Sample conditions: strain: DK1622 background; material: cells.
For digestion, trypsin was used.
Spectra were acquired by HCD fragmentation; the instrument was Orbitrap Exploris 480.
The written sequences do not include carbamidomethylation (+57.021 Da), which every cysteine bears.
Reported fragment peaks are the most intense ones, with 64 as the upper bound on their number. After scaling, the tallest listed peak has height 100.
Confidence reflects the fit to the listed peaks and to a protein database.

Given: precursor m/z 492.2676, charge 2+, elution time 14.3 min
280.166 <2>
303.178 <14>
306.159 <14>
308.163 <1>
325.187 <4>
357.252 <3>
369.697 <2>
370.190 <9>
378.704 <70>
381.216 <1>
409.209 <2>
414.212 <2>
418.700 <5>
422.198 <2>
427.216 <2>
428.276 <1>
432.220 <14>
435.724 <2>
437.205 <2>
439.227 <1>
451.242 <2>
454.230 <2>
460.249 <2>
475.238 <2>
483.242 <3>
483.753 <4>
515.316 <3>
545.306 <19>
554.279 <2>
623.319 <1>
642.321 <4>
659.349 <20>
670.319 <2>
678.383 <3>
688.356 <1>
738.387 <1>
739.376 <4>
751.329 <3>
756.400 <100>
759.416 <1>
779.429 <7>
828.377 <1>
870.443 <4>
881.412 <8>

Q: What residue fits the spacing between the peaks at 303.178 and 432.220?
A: Subtraction gives 129.042, which matches the residue mass of glutamate (E) (129.043).

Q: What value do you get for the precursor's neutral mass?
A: 982.521 Da [(m/z − 1.00728) × 2].

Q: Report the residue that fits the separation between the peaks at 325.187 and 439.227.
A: For a gap of 114.040, the match is asparagine (N), with residue mass 114.043.

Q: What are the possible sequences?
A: LNPNLEGAR
Confidence: confident

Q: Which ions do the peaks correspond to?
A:
y7: 756.40
y7++: 378.70
y6: 659.35
y5: 545.31
y3: 303.18
y4: 432.22
y7-NH3++: 370.19
y7-NH3: 739.38
y6-NH3: 642.32
y8: 870.44
b3: 325.19
precursor-NH3++: 483.75
y4-H2O: 414.21
PNLE internal: 454.23
y7-H2O++: 369.70
y8++: 435.72
y8-NH3++: 427.22
b4: 439.23
b3-NH3: 308.16

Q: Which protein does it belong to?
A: Terpene synthase (MXAN_6247, Q1CYZ7), residues 23 to 31.

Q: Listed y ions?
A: y3, y4, y5, y6, y7 and y8.